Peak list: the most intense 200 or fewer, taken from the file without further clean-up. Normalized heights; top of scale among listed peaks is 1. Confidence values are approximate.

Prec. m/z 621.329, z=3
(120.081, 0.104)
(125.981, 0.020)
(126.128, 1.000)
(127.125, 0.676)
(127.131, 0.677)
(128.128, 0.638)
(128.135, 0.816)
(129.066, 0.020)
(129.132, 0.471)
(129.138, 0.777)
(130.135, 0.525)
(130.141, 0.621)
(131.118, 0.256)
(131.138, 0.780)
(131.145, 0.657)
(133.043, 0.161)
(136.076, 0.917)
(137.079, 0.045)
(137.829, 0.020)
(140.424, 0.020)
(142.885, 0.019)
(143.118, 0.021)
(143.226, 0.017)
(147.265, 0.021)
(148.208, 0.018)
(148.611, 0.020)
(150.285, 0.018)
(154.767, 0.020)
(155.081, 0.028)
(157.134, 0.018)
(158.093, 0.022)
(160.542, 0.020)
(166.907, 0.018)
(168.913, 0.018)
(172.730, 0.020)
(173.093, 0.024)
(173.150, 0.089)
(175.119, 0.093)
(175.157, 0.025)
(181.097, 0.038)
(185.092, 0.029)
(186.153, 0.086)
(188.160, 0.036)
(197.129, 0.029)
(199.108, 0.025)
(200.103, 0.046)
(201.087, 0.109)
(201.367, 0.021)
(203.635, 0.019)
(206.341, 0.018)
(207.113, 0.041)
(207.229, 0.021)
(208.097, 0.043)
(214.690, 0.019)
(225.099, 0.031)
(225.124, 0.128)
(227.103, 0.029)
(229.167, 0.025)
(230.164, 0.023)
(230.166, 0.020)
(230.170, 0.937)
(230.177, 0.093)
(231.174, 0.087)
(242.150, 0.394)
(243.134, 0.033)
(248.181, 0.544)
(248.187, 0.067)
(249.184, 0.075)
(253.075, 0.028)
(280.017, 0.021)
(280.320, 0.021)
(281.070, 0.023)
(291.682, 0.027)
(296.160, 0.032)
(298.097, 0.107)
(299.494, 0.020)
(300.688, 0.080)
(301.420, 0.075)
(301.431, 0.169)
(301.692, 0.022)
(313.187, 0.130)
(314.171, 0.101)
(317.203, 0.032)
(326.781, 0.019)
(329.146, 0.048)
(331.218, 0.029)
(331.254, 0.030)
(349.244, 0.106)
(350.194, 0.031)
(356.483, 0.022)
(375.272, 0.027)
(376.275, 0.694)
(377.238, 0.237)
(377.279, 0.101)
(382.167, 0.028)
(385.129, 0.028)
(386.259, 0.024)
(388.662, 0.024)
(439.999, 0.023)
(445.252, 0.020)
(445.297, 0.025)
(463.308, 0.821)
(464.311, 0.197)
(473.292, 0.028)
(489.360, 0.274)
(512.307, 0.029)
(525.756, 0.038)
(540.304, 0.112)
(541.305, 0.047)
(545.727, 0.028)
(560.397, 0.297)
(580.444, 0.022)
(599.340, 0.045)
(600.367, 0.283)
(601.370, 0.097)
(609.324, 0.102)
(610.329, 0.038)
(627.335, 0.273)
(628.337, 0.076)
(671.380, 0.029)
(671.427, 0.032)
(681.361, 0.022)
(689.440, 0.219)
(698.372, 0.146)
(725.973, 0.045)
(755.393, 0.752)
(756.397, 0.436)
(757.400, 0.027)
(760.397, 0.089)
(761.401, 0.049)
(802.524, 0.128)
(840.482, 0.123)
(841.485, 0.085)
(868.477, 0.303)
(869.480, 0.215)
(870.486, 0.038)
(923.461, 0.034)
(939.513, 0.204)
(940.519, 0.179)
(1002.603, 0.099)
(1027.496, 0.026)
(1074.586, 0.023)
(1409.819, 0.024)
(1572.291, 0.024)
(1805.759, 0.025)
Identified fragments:
| m/z | ion |
|---|---|
| 376.275 | y1 +K[TMT6plex] |
| 463.308 | y2 +S |
| 600.367 | y3 +H |
| 300.688 | y3++ |
| 760.397 | y4 +C[Carbamidomethyl] |
| 923.461 | y5 +Y |
| 377.238 | b1 +[TMT6plex]-F |
| 540.304 | b2 +Y |
| 627.335 | b3 +S |
| 698.372 | b4 +A |
| 755.393 | b5 +G |
| 868.477 | b6 +L |
| 939.513 | b7 +A |
| 445.297 | y2-H2O |
| 291.682 | y3-H2O++ |
| 609.324 | b3-H2O |
| 349.244 | a1 |
| 512.307 | a2 |
| 599.340 | a3 |
| 840.482 | a6 |
| 129.066 | int AG |
| 225.099 | int HS |
| 242.150 | int AGL |
| 298.097 | int C[Carbamidomethyl]H |
| 313.187 | int AGLA |
| 385.129 | int C[Carbamidomethyl]HS |
| 120.081 | imm. F |
| 133.043 | imm. C(cam) |
| 136.076 | imm. Y |
| 230.170 | cleaved tag |
| 126.128 | tag reporter |
| 127.125 | tag reporter |
| 127.131 | tag reporter |
| 128.128 | tag reporter |
| 128.135 | tag reporter |
| 129.132 | tag reporter |
| 129.138 | tag reporter |
| 130.135 | tag reporter |
| 130.141 | tag reporter |
| 131.138 | tag reporter |
| 131.145 | tag reporter |
| 137.079 | imm. Y iso1 |
| 231.174 | cleaved tag iso1 |
| 377.279 | y1 iso1 |
| 464.311 | y2 iso1 |
| 541.305 | b2 iso1 |
| 601.370 | y3 iso1 |
| 610.329 | b3-H2O iso1 |
| 628.337 | b3 iso1 |
| 756.397 | b5 iso1 |
| 757.400 | b5 iso2 |
| 761.401 | y4 iso1 |
| 841.485 | a6 iso1 |
| 869.480 | b6 iso1 |
| 870.486 | b6 iso2 |
| 940.519 | b7 iso1 |
Proposed peptide: [TMT6plex]-FYSAGLAYC[Carbamidomethyl]HSK[TMT6plex] - very high
Modified residues: a TMT 6/10/11-plex tag on the N-terminus, carbamidomethylation on C9 and a TMT 6/10/11-plex tag on K12; Molecular formula: C80[13C]8H130N18[15N]2O22S; Matched intensity: 78%; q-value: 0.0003; Order not fixed by the main ion series: none

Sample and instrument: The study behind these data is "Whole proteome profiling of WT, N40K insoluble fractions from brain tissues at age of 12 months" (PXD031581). Species: Mus musculus. Recorded for this sample: run type: fraction series; material: hippocampus; time: 12 months of age; extract: RIPA-insoluble fraction (8 M urea, 2% SDS); tmt mix: wild type and N40K transgenic; fraction: 32. The proteins were cleaved with trypsin. Spectra were acquired by HCD fragmentation; the instrument was Q Exactive HF.